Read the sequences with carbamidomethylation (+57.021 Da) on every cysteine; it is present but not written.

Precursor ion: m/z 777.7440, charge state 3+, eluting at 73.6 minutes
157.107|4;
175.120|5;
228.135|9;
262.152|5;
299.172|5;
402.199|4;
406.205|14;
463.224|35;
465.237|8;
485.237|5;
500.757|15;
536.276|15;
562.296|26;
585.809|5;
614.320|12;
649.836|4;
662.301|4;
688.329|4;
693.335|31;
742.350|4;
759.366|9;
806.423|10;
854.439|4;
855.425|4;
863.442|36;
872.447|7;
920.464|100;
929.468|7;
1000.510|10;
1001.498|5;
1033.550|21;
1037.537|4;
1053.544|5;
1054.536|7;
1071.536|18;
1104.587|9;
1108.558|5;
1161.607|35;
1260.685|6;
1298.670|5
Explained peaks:
- y_1 +R, 175.120
- y_2 +S, 262.152
- y_4 +GS, 406.205
- y_5 +G, 463.224
- y_6 +V, 562.296
- y_7 +M, 693.335
- y_8 +L, 806.423
- y_9 +G, 863.442
- y_10 +G, 920.464
- y_11 +L, 1033.550
- y_12 +A, 1104.587
- y_13 +G, 1161.607
- y_14 +V, 1260.685
- b_4, 402.199
- b_8, 688.329
- b_9 +A, 759.366
- b_10 +I, 872.447
- b_11 +G, 929.468
- b_12 +A, 1000.510
- b_13 +A, 1071.536
- b_16 +VGA, 1298.670
- y_1-H2O, 157.107
- b_5-H2O, 485.237
- b_10-H2O, 854.439
- b_10-NH3, 855.425
- b_13-H2O, 1053.544
- internal AVG, 228.135
- internal GAAV, 299.172
Call: VSNTTGGAAIGAAVGALGGLMVGGSSR
Confidence: 99%
Other contenders: n/a
Mods: none
Molecular formula: C96H167N31O34S
Theoretical neutral mass: 2330.2012 Da
Precursor error: +3.8 ppm
Intensity explained: 83%
Backbone bonds with an ion: 19 of 26
Protein match: OmpA family protein (BruAb1_1209, Q57CT7)
Species: Brucella abortus
Order taken from the database: V1-T4, T5-A8, G24-S25

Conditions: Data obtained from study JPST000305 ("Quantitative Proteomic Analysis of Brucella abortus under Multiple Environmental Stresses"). In terms of species, the sample is from Brucella abortus. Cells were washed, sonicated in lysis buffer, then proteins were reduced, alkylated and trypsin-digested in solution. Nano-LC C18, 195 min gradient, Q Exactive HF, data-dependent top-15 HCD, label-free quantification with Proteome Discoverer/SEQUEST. Recorded for this sample: strain: 104-M; material: cells. The peptides come from proteins digested with trypsin.